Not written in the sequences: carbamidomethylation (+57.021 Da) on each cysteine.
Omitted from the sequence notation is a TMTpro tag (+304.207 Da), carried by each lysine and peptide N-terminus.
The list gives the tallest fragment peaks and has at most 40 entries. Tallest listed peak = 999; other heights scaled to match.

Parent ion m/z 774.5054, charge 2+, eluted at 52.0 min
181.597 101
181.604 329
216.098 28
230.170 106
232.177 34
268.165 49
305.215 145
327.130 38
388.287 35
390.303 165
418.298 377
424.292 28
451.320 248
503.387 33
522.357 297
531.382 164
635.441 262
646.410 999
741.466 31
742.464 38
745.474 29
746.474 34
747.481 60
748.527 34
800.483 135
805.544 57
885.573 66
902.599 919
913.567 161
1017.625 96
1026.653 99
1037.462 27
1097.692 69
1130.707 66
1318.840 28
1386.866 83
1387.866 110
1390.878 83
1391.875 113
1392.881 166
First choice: LLDPGIIAK (confidence 99%)
Modified residues: only the fixed ones | Explained intensity: 75% | Backbone bonds with an ion: 8 of 8 | Taxon: Mus musculus | Residues the ladder does not order: none
Fragment matches: 268.165 (int. PGI); 305.215 (whole tag); 390.303 (a1); 418.298 (b1); 451.320 (y1); 503.387 (a2); 522.357 (y2); 531.382 (b2); 635.441 (y3); 646.410 (b3); 748.527 (y4); 800.483 (b5); 805.544 (y5); 885.573 (y6-17); 902.599 (y6); 913.567 (b6); 1017.625 (y7); 1026.653 (b7); 1097.692 (b8); 1130.707 (y8)

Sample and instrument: Organism: Mus musculus. Conditions of this sample: multiplex: pooled TMTpro-16plex channels of mixed experimental conditions. Proteins were subjected to digestion with trypsin. Mass spectrometer: Orbitrap Eclipse. Fragmentation method: HCD.